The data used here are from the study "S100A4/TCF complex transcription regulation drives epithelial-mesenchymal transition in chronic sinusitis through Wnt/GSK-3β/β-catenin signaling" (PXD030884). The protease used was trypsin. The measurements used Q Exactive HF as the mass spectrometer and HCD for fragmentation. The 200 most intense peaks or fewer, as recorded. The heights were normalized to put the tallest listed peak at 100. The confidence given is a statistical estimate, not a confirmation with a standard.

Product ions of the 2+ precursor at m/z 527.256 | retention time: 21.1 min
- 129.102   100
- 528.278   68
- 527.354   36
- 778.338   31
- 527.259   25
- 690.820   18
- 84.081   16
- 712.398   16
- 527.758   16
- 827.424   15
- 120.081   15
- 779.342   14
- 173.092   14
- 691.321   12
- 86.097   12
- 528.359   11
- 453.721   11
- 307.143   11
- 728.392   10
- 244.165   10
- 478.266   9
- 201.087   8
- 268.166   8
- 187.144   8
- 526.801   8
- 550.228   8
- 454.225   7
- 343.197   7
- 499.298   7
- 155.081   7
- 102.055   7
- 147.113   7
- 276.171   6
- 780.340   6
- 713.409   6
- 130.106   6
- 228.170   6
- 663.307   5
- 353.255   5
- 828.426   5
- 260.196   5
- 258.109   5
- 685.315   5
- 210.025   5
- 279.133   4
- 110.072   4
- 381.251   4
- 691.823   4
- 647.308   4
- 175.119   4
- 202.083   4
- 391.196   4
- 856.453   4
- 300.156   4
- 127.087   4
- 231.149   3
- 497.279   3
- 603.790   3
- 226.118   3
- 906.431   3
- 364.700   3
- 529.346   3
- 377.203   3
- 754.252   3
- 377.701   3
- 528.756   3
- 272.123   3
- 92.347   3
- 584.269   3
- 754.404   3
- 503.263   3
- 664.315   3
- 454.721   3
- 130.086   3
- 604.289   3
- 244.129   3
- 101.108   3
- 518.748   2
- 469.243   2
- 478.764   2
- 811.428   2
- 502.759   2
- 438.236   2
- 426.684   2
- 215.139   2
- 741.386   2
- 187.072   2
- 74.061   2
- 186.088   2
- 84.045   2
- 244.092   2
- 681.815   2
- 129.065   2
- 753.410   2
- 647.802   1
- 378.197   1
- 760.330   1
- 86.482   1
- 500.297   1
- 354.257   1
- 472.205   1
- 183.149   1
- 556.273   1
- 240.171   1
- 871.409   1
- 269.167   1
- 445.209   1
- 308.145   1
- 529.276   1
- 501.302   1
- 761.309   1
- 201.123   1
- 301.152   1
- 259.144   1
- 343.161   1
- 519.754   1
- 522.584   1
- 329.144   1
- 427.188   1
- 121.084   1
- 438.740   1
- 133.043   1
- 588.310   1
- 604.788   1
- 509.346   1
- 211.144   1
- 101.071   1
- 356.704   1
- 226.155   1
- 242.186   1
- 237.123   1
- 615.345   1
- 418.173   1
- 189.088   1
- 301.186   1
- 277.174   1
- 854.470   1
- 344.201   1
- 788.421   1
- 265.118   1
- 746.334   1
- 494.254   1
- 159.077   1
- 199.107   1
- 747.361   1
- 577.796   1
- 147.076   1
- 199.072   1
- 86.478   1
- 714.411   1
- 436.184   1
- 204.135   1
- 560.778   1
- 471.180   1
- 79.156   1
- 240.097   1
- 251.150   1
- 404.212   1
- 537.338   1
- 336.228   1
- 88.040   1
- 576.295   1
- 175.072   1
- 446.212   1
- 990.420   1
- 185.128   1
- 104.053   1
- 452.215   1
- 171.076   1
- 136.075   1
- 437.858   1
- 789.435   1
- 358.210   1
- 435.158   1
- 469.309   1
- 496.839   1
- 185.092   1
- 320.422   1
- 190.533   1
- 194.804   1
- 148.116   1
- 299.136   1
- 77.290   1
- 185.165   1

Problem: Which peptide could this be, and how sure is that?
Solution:
1. FKDINEC(cam)K (prob. 0.99)

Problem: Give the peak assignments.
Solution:
84.045 → Imm-E-H2O
84.081 → Imm-K-NH3
86.097 → Imm-L/I
88.040 → Imm-D
101.108 → Imm-K
102.055 → Imm-E
120.081 → Imm-F
121.084 → Imm-F isotope
129.102 → y1-H2O
130.086 → y1-NH3
130.106 → y1-H2O isotope
133.043 → Imm-C(cam)
147.113 → y1
148.116 → y1 isotope
244.129 → b4-NH3^2
259.144 → b2-NH3
276.171 → b2
277.174 → b2 isotope
301.152 → b5-NH3^2
307.143 → y2
308.145 → y2 isotope
343.161 → int(DIN)
391.196 → b3
418.173 → y3-H2O
436.184 → y3
445.209 → y7-NH3^2
453.721 → y7^2
454.225 → y7^2 isotope
472.205 → int(DINE)
527.259 → parent^2
527.758 → parent^2 isotope
550.228 → y4
663.307 → y5
664.315 → y5 isotope
747.361 → b6
760.330 → y6-H2O
761.309 → y6-NH3
778.338 → y6
779.342 → y6 isotope
780.340 → y6 2nd isotope
906.431 → y7

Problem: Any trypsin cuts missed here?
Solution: 1 left uncut: after K2.

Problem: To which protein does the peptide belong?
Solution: Fibrillin-1 (FBN1, P35555), residues 1026 to 1033.

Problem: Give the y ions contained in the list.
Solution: y1, y2, y3, y4, y5, y6 and y7.